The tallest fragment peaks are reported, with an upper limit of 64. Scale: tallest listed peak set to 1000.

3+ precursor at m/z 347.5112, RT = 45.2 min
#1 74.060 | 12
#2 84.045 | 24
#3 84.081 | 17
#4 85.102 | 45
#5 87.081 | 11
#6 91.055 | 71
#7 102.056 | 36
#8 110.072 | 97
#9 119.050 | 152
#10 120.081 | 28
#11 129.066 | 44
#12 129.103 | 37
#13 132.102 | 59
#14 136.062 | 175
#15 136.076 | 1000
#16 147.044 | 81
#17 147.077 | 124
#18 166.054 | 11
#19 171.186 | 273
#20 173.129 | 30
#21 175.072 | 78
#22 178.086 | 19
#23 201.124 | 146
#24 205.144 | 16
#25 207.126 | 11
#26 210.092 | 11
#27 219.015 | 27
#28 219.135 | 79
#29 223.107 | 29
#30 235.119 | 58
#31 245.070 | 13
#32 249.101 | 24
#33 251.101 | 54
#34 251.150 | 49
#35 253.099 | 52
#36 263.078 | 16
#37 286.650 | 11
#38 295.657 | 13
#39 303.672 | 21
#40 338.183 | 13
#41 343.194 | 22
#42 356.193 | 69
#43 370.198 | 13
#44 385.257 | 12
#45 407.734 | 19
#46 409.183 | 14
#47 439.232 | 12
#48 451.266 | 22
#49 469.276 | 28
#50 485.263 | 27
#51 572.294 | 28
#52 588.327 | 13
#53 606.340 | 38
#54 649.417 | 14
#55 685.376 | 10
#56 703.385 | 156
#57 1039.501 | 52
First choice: YSSPHLHSL
ID confidence: very high
Modified residues: none; Theoretical neutral mass: 1039.5087 Da; Mass error: +3.0 ppm; Intensity explained: 62%; Bonds covered: 8 of 8; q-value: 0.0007; From protein: AT-rich interactive domain-containing protein 5B (ARID5B, Q14865); Measured neutral mass: 1039.512 Da; Order taken from the database: none
Fragment annotation:
  110.072 imm. H
  132.102 y1
  136.076 imm. Y
  147.077 int SS-CO
  175.072 int SS
  201.124 y2-H2O
  207.126 int PH-CO
  219.135 y2
  223.107 a2
  235.119 int PH
  251.101 b2
  251.150 int HL
  303.672 y5++
  338.183 y3-H2O
  343.194 y6-H2O++
  356.193 y3
  409.183 int SSPH
  439.232 y8++
  451.266 y4-H2O
  469.276 y4
  485.263 int PHLH
  572.294 int PHLHS
  588.327 y5-H2O
  606.340 y5
  685.376 y6-H2O
  703.385 y6

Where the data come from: The sample is from Homo sapiens. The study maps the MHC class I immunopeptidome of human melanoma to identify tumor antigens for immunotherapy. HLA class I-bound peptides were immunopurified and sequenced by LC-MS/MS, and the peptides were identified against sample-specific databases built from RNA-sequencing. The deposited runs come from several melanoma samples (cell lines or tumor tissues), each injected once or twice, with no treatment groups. The workflow contained no protease digestion step. The instrument was orbitrap.